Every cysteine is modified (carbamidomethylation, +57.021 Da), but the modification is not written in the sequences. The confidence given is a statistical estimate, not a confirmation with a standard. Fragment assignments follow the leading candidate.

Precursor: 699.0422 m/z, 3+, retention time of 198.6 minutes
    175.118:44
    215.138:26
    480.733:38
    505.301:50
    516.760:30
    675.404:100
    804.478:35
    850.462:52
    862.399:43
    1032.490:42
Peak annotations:
* 505.30 = y5
* 675.40 = y7 +GL
* 862.40 = b8
* 1032.49 = b10 +VA
* 516.76 = b10^2+
Matches:
  GKTEM[Oxidation]DALVAFLQGLGTSIK | tentative

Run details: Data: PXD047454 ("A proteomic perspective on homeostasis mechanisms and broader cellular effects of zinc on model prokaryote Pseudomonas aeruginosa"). Source organism: Pseudomonas aeruginosa PAO1. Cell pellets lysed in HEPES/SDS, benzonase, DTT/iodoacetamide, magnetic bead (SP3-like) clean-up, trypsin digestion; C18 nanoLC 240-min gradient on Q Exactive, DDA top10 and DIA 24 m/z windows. Conditions of this sample: material: cells; medium: M9 minimal medium; time: 16 h (mid-log phase). Protease used: trypsin. Acquired on Q Exactive.